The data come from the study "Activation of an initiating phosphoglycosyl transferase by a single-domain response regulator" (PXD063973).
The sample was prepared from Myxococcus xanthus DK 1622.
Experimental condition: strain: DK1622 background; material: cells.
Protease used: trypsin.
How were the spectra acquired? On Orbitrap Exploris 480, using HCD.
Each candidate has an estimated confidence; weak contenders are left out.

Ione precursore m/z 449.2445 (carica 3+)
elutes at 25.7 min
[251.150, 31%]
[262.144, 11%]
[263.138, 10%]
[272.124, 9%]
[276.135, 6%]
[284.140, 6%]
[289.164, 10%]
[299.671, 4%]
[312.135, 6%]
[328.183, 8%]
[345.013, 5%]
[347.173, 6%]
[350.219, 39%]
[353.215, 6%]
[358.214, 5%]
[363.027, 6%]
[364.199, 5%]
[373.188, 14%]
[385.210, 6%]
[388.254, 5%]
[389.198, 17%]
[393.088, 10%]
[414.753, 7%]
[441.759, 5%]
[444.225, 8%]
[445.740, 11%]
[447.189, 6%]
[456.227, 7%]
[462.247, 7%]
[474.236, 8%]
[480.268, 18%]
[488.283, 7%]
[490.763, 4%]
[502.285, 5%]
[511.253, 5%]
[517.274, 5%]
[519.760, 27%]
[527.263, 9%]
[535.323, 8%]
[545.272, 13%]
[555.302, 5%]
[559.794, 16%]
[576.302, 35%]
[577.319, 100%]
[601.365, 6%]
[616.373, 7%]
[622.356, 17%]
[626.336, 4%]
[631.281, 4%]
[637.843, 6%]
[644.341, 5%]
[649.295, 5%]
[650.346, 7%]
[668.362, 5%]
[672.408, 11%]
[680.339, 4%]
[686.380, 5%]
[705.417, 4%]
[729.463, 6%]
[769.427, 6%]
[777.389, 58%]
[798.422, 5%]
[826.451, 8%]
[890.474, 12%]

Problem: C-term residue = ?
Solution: Lysine, symbol K.

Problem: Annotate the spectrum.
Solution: 262.144 (y2 +DK), 680.339 (y5 +FRD), 777.389 (y6 +P), 389.198 (y6++), 890.474 (y7 +L), 445.740 (y7++), 502.285 (y8++ +I), 559.794 (y9++ +D), 637.843 (y11++ +GV)

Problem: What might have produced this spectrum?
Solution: AGVDILPFRDDK, 90%

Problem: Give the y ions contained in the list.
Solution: y2, y5, y6, y7, y8, y9 and y11.

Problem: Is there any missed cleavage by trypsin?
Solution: 1 skipped, after R9.